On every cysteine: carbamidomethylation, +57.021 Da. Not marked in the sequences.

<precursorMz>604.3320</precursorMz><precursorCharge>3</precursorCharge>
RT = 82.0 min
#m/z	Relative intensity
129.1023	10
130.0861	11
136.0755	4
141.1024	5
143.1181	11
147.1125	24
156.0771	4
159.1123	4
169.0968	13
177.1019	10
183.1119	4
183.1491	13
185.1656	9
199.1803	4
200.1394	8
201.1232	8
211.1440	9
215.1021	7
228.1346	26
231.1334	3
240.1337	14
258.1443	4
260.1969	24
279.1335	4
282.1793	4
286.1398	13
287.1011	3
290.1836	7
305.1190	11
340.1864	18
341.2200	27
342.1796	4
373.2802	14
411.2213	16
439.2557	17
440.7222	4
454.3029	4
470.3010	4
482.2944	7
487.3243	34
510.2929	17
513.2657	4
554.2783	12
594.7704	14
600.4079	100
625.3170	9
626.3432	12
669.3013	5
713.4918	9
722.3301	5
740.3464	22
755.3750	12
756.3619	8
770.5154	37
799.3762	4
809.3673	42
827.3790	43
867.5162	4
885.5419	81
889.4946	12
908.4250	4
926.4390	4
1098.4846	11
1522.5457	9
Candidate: APIEVDDSVDGIINLLK
Chance of being right: 98%
Monoisotopic mass: 1809.9724 Da
Precursor error: +1.0 ppm
Matched intensity: 78%
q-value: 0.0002
Neutral mass: 1809.974 Da
What each peak is:
129.1023 y1-H2O
130.0861 y1-NH3
141.1024 a2
147.1125 y1
169.0968 b2
183.1491 internal-PI-CO
200.1394 internal-IN-CO
211.1440 internal-PI
215.1021 internal-VD
228.1346 internal-IN
260.1969 y2
282.1793 b3
286.1398 internal-DGI
340.1864 internal-PIE
341.2200 internal-IIN
373.2802 y3
411.2213 b4
439.2557 internal-PIEV
454.3029 internal-IINL
470.3010 y4-NH3
482.2944 a5
487.3243 y4
510.2929 b5
554.2783 internal-PIEVD
600.4079 y5
625.3170 b6
713.4918 y6
722.3301 b7-H2O
740.3464 b7
770.5154 y7
809.3673 b8-H2O
827.3790 b8
885.5419 y8
908.4250 b9-H2O
926.4390 b9
1098.4846 b11

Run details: The origin of the sample is Psylliodes chrysocephalus. Experimental condition: material: whole body, adult females (pool of 4). The proteins were cleaved with trypsin. Recorded with HCD fragmentation (instrument: Q Exactive).